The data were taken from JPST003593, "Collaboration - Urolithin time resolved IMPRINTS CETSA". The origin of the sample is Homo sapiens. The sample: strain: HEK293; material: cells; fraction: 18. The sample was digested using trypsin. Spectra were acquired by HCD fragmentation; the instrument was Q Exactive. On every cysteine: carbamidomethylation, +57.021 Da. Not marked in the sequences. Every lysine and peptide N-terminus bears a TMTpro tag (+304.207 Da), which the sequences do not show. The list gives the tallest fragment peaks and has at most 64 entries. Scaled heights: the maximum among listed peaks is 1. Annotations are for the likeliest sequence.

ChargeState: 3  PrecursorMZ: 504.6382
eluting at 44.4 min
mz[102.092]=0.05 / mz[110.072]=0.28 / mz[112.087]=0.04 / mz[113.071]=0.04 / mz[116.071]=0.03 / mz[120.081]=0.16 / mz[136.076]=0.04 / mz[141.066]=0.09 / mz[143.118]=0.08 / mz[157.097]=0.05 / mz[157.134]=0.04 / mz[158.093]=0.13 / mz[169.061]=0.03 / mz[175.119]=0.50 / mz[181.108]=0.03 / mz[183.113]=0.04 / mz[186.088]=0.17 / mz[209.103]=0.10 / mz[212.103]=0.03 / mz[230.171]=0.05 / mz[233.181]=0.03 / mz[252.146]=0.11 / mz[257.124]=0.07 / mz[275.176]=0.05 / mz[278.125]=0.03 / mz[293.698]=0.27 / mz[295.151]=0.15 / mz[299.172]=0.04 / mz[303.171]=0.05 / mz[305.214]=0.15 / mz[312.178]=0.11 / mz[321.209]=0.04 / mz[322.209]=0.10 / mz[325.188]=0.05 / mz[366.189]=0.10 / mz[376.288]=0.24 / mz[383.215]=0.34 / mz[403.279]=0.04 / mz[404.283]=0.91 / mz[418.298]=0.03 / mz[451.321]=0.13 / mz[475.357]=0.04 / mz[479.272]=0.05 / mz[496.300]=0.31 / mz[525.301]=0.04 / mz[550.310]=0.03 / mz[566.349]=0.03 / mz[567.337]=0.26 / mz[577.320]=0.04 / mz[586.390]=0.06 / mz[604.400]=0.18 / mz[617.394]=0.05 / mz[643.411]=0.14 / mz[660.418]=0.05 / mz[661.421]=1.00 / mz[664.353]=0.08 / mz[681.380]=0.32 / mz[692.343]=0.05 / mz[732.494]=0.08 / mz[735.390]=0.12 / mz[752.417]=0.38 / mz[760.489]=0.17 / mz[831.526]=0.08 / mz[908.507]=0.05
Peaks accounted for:
  175.12 y1
  312.18 y2
  383.22 y3
  496.30 y4
  567.34 y5
  681.38 y6
  752.42 y7
  908.51 y9
  404.28 b1
  604.40 b3
  661.42 b4
  760.49 b5
  831.53 b6
  158.09 y1-NH3
  295.15 y2-NH3
  366.19 y3-NH3
  479.27 y4-NH3
  550.31 y5-NH3
  664.35 y6-NH3
  735.39 y7-NH3
  586.39 b3-H2O
  643.41 b4-H2O
  376.29 a1
  475.36 a2
  732.49 a5
  157.10 int GV
  181.11 int AH-CO
  186.09 int AN
  209.10 int AH
  257.12 int ANA
  299.17 int NAL
  110.07 imm H
  112.09 imm R-NH3
  305.21 tag ion
Suggested sequence: VVTGVANALAHR
Reliability: 99%
Modified residues: only the fixed ones; Elemental formula: C60[13C]7H115N19[15N]2O18; Explained intensity: 78%; Bonds covered: 10 of 11; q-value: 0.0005; Species: Bos taurus; Neutral mass: 1510.893 Da; Order not shown by the fragments: V2-T3